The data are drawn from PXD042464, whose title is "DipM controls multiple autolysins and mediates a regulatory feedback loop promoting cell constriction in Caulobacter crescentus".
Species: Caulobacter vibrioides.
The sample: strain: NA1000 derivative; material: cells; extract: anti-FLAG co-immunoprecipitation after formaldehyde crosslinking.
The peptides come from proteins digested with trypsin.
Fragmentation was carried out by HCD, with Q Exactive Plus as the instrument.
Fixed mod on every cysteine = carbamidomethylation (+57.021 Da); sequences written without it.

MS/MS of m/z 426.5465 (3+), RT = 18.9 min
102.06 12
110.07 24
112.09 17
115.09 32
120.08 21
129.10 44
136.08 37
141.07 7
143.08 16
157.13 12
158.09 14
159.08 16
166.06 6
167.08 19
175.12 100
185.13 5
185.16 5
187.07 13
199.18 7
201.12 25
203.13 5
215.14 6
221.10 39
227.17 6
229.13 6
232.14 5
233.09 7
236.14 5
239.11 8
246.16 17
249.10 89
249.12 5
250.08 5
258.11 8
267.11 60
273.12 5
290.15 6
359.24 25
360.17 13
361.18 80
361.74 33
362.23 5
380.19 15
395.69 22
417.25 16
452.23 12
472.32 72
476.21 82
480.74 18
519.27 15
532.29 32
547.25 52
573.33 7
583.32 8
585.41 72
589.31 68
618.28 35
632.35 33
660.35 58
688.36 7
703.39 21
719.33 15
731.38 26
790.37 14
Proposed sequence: RFLDGAAADADR, 99%
Mods: none | Molecular formula: C53H84N18O19 | Monoisotopic mass: 1276.6160 Da | Precursor mass error: +1.3 ppm | Source protein: Chitooligosaccharide deacetylase (CCNA_02236, A0A0H3CA64) | Location: 194-205 | Taxon: Caulobacter vibrioides | Neutral mass: 1276.618 Da | Order taken from the database: R1-D4
Annotated peaks:
102.06 12 ?
110.07 24 ?
112.09 17 imm(R-NH3)
115.09 32 ?
120.08 21 imm(F)
129.10 44 ?
136.08 37 ?
141.07 7 ?
143.08 16 ?
157.13 12 ?
158.09 14 y(1)-NH3
159.08 16 ?
166.06 6 ?
167.08 19 ?
175.12 100 y(1)
185.13 5 ?
185.16 5 ?
187.07 13 ?
199.18 7 ?
201.12 25 ?
203.13 5 ?
215.14 6 ?
221.10 39 ?
227.17 6 ?
229.13 6 ?
232.14 5 ?
233.09 7 ?
236.14 5 ?
239.11 8 ?
246.16 17 ?
249.10 89 ?
249.12 5 ?
250.08 5 ?
258.11 8 internal-AAD
267.11 60 ?
273.12 5 y(2)-NH3
290.15 6 y(2)
359.24 25 ?
360.17 13 ?
361.18 80 y(3)
361.74 33 ?
362.23 5 ?
380.19 15 ?
395.69 22 ?
417.25 16 ?
452.23 12 ?
472.32 72 ?
476.21 82 y(4)
480.74 18 ?
519.27 15 ?
532.29 32 b(4)
547.25 52 y(5)
573.33 7 ?
583.32 8 ?
585.41 72 ?
589.31 68 b(5)
618.28 35 y(6)
632.35 33 a(6)
660.35 58 b(6)
688.36 7 ?
703.39 21 a(7)
719.33 15 ?
731.38 26 b(7)
790.37 14 ?